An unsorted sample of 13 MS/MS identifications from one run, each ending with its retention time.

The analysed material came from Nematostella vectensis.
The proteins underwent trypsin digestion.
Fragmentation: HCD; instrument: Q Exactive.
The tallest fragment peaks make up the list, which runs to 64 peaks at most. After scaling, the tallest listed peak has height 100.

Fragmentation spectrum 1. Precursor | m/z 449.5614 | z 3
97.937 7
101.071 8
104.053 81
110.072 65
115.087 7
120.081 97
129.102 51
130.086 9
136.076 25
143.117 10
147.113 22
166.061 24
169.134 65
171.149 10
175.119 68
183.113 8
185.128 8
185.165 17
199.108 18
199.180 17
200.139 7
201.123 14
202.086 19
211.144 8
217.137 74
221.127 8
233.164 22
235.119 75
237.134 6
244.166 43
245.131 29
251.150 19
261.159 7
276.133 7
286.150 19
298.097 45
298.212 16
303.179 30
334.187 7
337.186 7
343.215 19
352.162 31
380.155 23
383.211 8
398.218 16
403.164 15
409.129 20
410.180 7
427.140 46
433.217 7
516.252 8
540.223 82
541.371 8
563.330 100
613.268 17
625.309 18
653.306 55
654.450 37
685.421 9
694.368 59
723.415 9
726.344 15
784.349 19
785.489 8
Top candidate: HC[Carbamidomethyl]ELLMLFQR
Estimated confidence: 99%
Explained peaks:
101.071: imm. Q
104.053: imm. M
110.072: imm. H
120.081: imm. F
175.119: y1
217.137: LM-28 internal
233.164: LF-28 internal
245.131: LM internal
261.159: LF internal
276.133: FQ internal
286.150: y2-17
298.097: b2
303.179: y2
403.164: C[Carbamidomethyl]EL internal
409.129: b3-18
427.140: b3
433.217: y3-17
516.252: C[Carbamidomethyl]ELL internal
540.223: b4
563.330: y4
625.309: a5
653.306: b5
694.368: y5
784.349: b6
tR = 96.9 min

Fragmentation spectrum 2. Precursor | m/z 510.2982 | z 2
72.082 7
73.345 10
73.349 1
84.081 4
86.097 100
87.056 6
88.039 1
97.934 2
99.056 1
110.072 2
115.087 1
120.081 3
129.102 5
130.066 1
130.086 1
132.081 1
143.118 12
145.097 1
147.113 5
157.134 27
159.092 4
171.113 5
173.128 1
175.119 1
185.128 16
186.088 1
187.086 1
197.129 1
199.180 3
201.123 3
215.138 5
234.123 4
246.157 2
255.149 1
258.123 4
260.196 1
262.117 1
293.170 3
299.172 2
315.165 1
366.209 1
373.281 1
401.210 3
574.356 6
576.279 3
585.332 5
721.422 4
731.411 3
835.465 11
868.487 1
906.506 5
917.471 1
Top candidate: LANFSNLLK
Estimated confidence: 99%
Explained peaks:
84.081: imm. K-17
86.097: imm. L/I
87.056: imm. N
120.081: imm. F
129.102: y1-18
130.086: y1-17
147.113: y1
157.134: a2
185.128: b2
186.088: AN internal
234.123: NF-28 internal
260.196: y2
262.117: NF internal
299.172: b3
315.165: SNL internal
373.281: y3
574.356: y5
721.422: y6
835.465: y7
906.506: y8
tR = 88.2 min

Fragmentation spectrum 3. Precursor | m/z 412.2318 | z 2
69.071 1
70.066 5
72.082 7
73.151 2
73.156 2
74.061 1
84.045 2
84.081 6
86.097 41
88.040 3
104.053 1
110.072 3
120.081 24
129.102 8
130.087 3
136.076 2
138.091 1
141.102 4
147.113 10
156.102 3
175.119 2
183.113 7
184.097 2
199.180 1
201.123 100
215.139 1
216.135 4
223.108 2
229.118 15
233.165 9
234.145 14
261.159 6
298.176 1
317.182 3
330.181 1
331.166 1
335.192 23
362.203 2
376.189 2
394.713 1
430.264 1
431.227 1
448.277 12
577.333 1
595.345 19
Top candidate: DLFITSK
Estimated confidence: 98%
Explained peaks:
74.061: imm. T
84.081: imm. K-17
86.097: imm. L/I
88.040: a1
120.081: imm. F
129.102: y1-18
130.087: y1-17
147.113: y1
201.123: a2
215.139: IT internal
216.135: y2-18
229.118: b2
233.165: LF-28 internal
234.145: y2
261.159: LF internal
298.176: y5(2+)
317.182: y3-18
335.192: y3
376.189: b3
430.264: y4-18
448.277: y4
577.333: y5-18
595.345: y5
tR = 72.8 min

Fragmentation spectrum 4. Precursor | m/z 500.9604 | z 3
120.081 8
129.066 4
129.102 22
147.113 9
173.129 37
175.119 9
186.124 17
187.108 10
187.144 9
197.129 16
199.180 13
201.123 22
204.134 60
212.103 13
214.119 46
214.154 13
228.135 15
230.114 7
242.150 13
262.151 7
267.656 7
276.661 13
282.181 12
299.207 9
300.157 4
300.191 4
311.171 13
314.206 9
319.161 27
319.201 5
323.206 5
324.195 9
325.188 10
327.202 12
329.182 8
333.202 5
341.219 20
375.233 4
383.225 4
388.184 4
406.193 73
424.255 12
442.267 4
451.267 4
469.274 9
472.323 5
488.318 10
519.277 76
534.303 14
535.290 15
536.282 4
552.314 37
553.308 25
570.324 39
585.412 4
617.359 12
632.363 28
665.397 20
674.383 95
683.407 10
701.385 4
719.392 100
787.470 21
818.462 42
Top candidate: QIVQTLVSLLSDGK
Estimated confidence: 99%
Explained peaks:
129.102: y1-18
147.113: y1
173.129: SL-28 internal
186.124: y2-18
187.108: y2-17
201.123: SL internal
204.134: y2
212.103: QT-18 internal
214.154: a2
228.135: VQ internal
230.114: QT internal
242.150: b2
282.181: LVS-18 internal
300.191: LVS internal
311.171: VQT-18 internal
314.206: TLV internal
319.161: y3
323.206: b3-18
324.195: b3-17
329.182: VQT internal
341.219: b3
388.184: y4-18
406.193: y4
442.267: IVQT internal
451.267: b4-18
469.274: b4
519.277: y5
552.314: b5-18
570.324: b5
632.363: y6
665.397: b6-18
683.407: b6
701.385: y7-18
719.392: y7
818.462: y8
tR = 132.8 min

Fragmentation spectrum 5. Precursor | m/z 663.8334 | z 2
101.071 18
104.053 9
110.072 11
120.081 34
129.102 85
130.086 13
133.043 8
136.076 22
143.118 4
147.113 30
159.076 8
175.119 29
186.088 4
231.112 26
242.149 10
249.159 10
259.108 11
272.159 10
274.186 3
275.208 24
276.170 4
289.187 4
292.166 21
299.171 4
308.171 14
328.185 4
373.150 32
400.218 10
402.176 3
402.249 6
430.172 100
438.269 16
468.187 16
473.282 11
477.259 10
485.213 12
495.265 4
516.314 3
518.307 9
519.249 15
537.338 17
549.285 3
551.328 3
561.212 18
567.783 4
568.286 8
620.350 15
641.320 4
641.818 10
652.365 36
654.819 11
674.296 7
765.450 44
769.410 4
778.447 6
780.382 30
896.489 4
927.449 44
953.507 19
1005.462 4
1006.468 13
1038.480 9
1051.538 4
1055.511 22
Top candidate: TGIQFC[Carbamidomethyl]FAQVR
Estimated confidence: 99%
Explained peaks:
101.071: imm. Q
120.081: imm. F
133.043: imm. C(cam)
159.076: b2
175.119: y1
272.159: b3
274.186: y2
299.171: GIQ internal
400.218: b4
402.249: y3
473.282: y4
620.350: y5
780.382: y6
927.449: y7
1038.480: y8-17
1055.511: y8
tR = 93.1 min

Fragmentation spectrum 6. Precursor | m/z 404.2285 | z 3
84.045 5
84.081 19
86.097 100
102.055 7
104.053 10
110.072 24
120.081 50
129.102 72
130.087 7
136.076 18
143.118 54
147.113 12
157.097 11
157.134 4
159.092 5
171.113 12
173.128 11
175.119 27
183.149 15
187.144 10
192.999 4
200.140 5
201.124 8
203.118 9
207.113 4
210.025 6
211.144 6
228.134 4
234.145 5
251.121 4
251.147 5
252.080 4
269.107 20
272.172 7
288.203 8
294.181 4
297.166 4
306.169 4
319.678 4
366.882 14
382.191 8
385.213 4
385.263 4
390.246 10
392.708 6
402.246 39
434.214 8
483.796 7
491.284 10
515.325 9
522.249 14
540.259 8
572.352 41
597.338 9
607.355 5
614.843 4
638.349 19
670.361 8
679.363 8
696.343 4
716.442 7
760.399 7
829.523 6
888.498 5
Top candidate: MHLGTVGLNLR
Estimated confidence: 99%
Explained peaks:
86.097: imm. L/I
104.053: imm. M
110.072: imm. H
175.119: y1
269.107: b2
288.203: y2
382.191: b3
402.246: y3
515.325: y4
522.249: b5-18
540.259: b5
572.352: y5
696.343: b7
tR = 73.1 min

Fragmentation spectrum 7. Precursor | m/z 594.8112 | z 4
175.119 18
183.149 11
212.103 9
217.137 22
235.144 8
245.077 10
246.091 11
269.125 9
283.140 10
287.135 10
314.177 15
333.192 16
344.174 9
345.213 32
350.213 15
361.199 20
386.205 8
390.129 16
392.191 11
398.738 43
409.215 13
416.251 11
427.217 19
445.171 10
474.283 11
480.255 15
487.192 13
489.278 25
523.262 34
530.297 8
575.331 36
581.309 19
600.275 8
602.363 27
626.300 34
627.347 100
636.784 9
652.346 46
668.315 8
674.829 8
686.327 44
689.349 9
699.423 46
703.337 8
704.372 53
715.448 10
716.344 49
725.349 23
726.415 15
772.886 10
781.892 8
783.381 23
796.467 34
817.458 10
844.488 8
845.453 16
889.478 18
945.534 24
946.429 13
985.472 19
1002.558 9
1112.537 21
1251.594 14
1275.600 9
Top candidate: HTAVNYPLTDYVLYVPNAPTK
Estimated confidence: 99%
Explained peaks:
283.140: PNA internal
314.177: y6(2+)
345.213: y3
386.205: TAVN internal
392.191: b7(2+)
416.251: y4
427.217: PLTD internal
523.262: b5
530.297: y5
627.347: y6
668.315: b6-18
686.327: b6
689.349: PLTDYV internal
726.415: y7
783.381: b7
889.478: y8
1002.558: y9
1112.537: b10
1275.600: b11
tR = 102.8 min

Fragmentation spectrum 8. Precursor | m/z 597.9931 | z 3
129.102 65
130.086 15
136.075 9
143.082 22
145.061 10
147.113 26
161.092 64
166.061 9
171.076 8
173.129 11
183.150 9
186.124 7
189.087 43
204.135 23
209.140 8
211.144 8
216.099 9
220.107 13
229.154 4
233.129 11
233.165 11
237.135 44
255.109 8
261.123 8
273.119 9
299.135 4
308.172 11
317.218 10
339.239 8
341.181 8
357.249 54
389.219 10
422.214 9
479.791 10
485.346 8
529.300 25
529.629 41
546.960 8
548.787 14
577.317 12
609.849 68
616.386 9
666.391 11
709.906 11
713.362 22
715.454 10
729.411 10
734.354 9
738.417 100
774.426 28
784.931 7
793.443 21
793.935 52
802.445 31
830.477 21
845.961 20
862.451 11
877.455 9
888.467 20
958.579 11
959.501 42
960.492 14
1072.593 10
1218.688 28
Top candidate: TSQGSLPYKDVMKPLK
Estimated confidence: 99%
Explained peaks:
129.102: y1-18
130.086: y1-17
136.075: imm. Y
145.061: GS internal
147.113: y1
161.092: a2
171.076: b2-18
183.150: LP-28 internal
189.087: b2
211.144: LP internal
216.099: SQ internal
233.129: PY-28 internal
255.109: SQG-18 internal
261.123: PY internal
273.119: SQG internal
299.135: b3-18
339.239: y3-18
357.249: y3
389.219: PYK internal
479.791: y8(2+)
485.346: y4
609.849: y10(2+)
616.386: y5
666.391: y11(2+)
709.906: y12(2+)
715.454: y6
729.411: y13-18(2+)
734.354: PYKDVM internal
738.417: y13(2+)
793.443: y14-18(2+)
793.935: y14-17(2+)
802.445: y14(2+)
830.477: y7
845.961: y15(2+)
958.579: y8
1218.688: y10
tR = 63.1 min

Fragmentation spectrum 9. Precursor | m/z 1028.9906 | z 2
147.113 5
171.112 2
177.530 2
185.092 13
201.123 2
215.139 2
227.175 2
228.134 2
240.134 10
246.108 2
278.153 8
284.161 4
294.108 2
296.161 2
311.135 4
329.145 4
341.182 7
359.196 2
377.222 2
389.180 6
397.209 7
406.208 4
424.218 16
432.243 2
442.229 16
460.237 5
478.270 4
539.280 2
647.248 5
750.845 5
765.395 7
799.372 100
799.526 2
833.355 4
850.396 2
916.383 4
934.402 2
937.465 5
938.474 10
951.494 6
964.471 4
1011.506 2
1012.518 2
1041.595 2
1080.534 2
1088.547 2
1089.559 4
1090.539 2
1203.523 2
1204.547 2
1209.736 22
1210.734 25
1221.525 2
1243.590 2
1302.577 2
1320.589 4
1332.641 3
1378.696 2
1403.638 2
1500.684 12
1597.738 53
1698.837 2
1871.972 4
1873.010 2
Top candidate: GSLTTPPC[Carbamidomethyl]YESVTWTVMK
Estimated confidence: 99%
Explained peaks:
147.113: y1
201.123: SL internal
215.139: LT internal
240.134: b3-18
278.153: y2
296.161: TPP internal
341.182: b4-18
359.196: b4
377.222: y3
389.180: TWT internal
397.209: TTPP internal
432.243: a5
442.229: b5-18
460.237: b5
478.270: y4
539.280: b6-18
647.248: PPC[Carbamidomethyl]YE internal
750.845: y12(2+)
765.395: y6
799.372: y13(2+)
951.494: y8
1080.534: y9
1243.590: y10
1403.638: y11
1500.684: y12
1597.738: y13
tR = 104.1 min

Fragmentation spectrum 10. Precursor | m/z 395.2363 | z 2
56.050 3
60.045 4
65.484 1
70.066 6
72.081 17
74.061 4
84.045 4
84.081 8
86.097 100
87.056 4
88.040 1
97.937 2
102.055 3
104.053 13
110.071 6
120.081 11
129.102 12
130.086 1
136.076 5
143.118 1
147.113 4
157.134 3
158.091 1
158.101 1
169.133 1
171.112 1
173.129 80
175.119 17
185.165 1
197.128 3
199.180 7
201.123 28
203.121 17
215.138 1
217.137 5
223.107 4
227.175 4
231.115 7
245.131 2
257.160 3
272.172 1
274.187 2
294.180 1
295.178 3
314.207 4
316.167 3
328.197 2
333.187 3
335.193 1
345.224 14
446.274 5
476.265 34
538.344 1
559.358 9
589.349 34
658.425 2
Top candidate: SLIMAVR
Estimated confidence: 98%
Explained peaks:
60.045: a1
72.081: imm. V
86.097: imm. L/I
104.053: imm. M
143.118: AV-28 internal
158.091: y1-17
171.112: AV internal
173.129: a2
175.119: y1
199.180: LI-28 internal
201.123: b2
217.137: IM-28 internal
227.175: LI internal
245.131: IM internal
257.160: y2-17
274.187: y2
295.178: y5(2+)
314.207: b3
316.167: IMA internal
328.197: y3-17
345.224: y3
476.265: y4
589.349: y5
tR = 64.3 min

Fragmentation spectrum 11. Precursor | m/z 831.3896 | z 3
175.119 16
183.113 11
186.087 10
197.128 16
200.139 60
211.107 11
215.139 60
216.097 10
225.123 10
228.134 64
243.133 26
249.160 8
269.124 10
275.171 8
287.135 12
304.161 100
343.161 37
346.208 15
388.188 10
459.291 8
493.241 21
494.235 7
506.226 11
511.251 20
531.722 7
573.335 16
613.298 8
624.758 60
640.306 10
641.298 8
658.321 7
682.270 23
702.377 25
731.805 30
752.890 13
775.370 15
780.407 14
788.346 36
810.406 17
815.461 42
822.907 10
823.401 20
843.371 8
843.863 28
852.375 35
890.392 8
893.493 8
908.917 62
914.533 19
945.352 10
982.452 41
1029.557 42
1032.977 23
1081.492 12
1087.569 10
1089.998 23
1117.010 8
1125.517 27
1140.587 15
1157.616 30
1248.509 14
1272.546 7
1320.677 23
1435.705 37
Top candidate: ELANTFLQLVDGEGDDERADER
Estimated confidence: 99%
Explained peaks:
175.119: y1
186.087: AN internal
215.139: a2
216.097: NT internal
225.123: b2-18
243.133: b2
287.135: y2-17
304.161: y2
388.188: y6(2+)
511.251: b5-18
531.722: y9(2+)
624.758: y11(2+)
658.321: b6-18
682.270: y12(2+)
731.805: y13(2+)
775.370: y6
788.346: y14(2+)
843.371: y15-18(2+)
843.863: y15-17(2+)
852.375: y15(2+)
890.392: y7
908.917: y16(2+)
982.452: y17(2+)
1032.977: y18(2+)
1081.492: y19-17(2+)
1089.998: y19(2+)
1117.010: y20-17(2+)
1125.517: y20(2+)
1248.509: y11
tR = 116.5 min

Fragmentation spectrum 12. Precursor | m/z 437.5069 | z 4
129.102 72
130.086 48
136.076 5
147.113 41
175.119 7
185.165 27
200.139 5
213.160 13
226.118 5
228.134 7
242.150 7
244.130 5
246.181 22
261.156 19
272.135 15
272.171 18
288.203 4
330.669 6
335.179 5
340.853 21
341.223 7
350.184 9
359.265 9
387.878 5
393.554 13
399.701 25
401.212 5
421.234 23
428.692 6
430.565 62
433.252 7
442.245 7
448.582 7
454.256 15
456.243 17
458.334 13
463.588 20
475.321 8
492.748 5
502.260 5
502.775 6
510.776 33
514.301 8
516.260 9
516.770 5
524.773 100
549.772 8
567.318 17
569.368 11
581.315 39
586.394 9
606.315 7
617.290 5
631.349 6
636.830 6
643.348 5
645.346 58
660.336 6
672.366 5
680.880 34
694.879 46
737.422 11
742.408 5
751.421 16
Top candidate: RDQQNRLHLQVIVK
Estimated confidence: 99%
Explained peaks:
129.102: y1-18
130.086: y1-17
147.113: y1
185.165: VI-28 internal
200.139: QV-28 internal
213.160: VI internal
228.134: QV internal
242.150: LQ internal
246.181: y2
272.135: b2
350.184: b8(3+)
359.265: y3
387.878: b9(3+)
399.701: b6(2+)
430.565: b10(3+)
433.252: p-17(4+)
456.243: b7(2+)
458.334: y4
463.588: b11(3+)
516.260: b8-17(2+)
524.773: b8(2+)
569.368: y5-17
581.315: b9(2+)
586.394: y5
636.830: b10-17(2+)
645.346: b10(2+)
694.879: b11(2+)
751.421: b12(2+)
tR = 51.1 min

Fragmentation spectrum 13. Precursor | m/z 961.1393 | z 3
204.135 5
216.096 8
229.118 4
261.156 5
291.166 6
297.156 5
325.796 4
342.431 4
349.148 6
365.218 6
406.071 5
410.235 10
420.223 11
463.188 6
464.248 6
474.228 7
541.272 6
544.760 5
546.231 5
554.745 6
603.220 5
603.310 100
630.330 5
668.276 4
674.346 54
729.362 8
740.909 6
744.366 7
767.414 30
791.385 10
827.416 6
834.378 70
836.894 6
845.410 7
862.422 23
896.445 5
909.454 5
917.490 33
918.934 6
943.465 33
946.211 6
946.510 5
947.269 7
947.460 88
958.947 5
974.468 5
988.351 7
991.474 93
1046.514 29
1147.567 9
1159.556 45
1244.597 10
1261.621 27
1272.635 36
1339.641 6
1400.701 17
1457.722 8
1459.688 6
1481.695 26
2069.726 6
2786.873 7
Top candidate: KYQEELAEPAIQGYNTVIC[Carbamidomethyl]APTNSGK
Estimated confidence: 99%
Explained peaks:
204.135: y2
216.096: NT internal
291.166: y3
349.148: QGY internal
420.223: b3
474.228: y9(2+)
544.760: b9(2+)
603.310: y6
674.346: y7
729.362: b13(2+)
791.385: b6
834.378: y8
845.410: b7-17
862.422: b7
909.454: b16-18(2+)
947.460: y9
991.474: b8
1046.514: y10
1147.567: y11
1159.556: b10
1244.597: y12-17
1261.621: y12
1272.635: b11
1339.641: b24(2+)
1400.701: b12
1457.722: b13
1481.695: y14
tR = 89.1 min